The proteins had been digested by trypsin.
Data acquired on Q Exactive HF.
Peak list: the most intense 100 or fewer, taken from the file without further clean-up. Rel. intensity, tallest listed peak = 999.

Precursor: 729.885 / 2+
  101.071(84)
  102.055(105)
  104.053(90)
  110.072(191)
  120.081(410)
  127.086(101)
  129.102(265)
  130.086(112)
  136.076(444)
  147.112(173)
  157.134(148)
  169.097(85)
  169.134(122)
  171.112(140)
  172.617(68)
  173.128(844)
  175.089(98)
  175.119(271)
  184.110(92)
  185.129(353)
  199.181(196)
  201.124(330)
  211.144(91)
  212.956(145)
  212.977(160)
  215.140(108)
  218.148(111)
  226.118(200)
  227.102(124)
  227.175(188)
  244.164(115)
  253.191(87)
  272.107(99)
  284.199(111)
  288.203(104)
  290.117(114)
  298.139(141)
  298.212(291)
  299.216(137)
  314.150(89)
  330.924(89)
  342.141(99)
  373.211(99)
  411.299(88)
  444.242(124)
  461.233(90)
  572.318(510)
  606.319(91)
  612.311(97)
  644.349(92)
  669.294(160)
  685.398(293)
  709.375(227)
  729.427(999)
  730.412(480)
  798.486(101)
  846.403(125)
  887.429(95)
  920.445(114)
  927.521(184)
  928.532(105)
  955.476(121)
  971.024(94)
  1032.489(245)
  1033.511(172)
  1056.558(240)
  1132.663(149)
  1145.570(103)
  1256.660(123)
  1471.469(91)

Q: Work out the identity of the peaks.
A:
175.119,y1 +R
572.318,y5
685.398,y6 +L
798.486,y7 +I
927.521,y8 +E
1056.558,y9 +E
1256.660,y11 +SI
290.117,b3 +AMS
272.107,b3-H2O
175.089,a2
101.071,Imm-Q
102.055,Imm-E
104.053,Imm-M
928.532,y8 M+1

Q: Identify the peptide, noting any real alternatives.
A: AMSIEEILPQATR (confidence 99%)

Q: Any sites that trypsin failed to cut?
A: Zero.

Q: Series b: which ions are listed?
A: b3.

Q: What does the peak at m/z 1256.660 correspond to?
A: The signal at m/z 1256.660 is annotated y11: the last 11 residues (SIEEILPQATR), charge 1+.